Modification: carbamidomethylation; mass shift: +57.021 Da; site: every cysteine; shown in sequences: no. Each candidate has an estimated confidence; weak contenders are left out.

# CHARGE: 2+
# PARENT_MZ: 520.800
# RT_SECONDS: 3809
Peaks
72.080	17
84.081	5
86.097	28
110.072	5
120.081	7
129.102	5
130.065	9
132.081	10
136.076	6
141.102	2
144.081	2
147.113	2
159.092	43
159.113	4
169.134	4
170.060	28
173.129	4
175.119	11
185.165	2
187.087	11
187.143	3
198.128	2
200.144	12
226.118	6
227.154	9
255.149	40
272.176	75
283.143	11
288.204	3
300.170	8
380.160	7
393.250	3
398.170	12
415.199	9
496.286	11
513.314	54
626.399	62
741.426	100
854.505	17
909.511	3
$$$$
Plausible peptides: {"WIDLPQIR": 0.99}
Mods: none; Theoretical neutral mass: 1039.5815 Da; Intensity explained: 66%; Bonds covered: 6 of 7; From protein: beta-glucosidase (SMACR_08511, A0A8S8ZT55); Position in protein: 661-668; Residues whose order the peaks leave open: P5-Q6
Fragment ions: 86.097 = immonium L/I | 159.092 = immonium W | 175.119 = y1 | 226.118 = int. PQ | 272.176 = a2 | 288.204 = y2 | 300.170 = b2 | 415.199 = b3 | 496.286 = y4-NH3 | 513.314 = y4 | 626.399 = y5 | 741.426 = y6 | 854.505 = y7

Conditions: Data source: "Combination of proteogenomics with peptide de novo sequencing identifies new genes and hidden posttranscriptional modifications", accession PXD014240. Species: Sordaria macrospora. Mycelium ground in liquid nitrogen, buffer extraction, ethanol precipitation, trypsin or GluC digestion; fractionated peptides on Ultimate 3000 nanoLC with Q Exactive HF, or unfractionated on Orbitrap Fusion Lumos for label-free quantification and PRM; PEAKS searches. Sample details: strain: R19027 (wild type); genotype: wild type; genome: PRJNA391581; material: mycelium; time: 7 days; medium: BMM liquid medium; method: trypsin digestion, pH 8. Protein cleavage by trypsin.